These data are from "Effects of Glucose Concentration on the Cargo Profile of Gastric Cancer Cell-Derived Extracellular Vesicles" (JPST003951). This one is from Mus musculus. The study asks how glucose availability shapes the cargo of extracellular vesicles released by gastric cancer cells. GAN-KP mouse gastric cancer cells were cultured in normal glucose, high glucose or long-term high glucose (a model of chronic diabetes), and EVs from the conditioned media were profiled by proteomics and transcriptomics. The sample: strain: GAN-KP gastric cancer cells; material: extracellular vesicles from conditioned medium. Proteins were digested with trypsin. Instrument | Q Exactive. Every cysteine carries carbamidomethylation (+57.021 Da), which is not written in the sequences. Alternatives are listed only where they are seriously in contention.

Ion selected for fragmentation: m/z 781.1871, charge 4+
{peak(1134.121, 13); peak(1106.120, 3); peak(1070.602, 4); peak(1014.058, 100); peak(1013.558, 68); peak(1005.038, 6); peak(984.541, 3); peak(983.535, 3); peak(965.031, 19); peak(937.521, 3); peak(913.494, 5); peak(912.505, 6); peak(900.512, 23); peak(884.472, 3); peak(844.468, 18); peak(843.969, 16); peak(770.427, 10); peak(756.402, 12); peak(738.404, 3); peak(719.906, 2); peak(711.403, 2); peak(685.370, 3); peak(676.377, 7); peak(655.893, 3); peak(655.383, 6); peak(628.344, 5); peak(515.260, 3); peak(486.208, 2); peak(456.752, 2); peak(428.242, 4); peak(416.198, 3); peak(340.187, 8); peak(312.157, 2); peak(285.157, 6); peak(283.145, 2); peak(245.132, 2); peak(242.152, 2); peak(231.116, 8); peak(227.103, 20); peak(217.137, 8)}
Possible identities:
#1 MVGQVLGAVGALPEIFTELEISYFLLRR	99%
Mods: none | Elemental formula: C145H233N35O39S | Calculated monoisotopic mass: 3120.7046 Da | Precursor mass error: +4.7 ppm | Intensity explained: 89% | Bond coverage: 16 of 27
Labelled peaks: y(16)²⁺+i (1014.058); y(16)²⁺ (1013.558); y(14)²⁺ (900.512); int. PE (227.103); y(15)²⁺ (965.031); y(13)²⁺+i (844.468); y(13)²⁺ (843.969); y(19)²⁺ (1134.121); b(8) (756.402); y(12)²⁺ (770.427); int. LPE (340.187); b(2) (231.116); b(10) (912.505); y(10)²⁺ (655.383); y(16)-NH3²⁺ (1005.038); int. VGQ (285.157); b(6) (628.344); b(11)+i (984.541); b(11) (983.535); b(5) (515.260); b(4) (416.198); y(7)-NH3 (937.521); b(8)-H2O (738.404); b(7) (685.370); y(11)²⁺ (719.906); y(11)-NH3²⁺ (711.403); int. LGA (242.152)